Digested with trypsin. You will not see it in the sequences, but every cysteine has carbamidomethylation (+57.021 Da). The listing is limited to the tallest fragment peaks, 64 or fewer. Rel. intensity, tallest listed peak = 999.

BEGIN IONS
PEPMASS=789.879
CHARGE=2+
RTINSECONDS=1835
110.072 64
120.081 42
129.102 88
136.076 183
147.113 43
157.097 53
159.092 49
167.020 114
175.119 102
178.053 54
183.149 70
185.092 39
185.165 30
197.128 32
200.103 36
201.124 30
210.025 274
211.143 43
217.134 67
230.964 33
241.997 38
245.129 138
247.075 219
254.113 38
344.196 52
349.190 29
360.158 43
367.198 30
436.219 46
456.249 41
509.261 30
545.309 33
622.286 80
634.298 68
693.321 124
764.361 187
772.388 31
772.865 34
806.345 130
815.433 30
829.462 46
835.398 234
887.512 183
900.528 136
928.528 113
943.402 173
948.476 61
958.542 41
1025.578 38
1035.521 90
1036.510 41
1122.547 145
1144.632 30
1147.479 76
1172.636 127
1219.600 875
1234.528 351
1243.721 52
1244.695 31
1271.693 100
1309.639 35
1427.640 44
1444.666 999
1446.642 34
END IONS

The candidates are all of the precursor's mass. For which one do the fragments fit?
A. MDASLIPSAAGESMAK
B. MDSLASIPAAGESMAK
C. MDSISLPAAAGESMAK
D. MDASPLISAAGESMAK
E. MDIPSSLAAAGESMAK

Candidate E: MDIPSSLAAAGESMAK.

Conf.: 0.99
Fragment ions:
147.113: y1
349.190: y3
436.219: y4
622.286: y6
693.321: y7
764.361: y8
835.398: y9
948.476: y10
1035.521: y11
1122.547: y12
1219.600: y13
247.075: b2
360.158: b3
129.102: y1-H2O
201.124: y2-NH3
200.103: internal AAG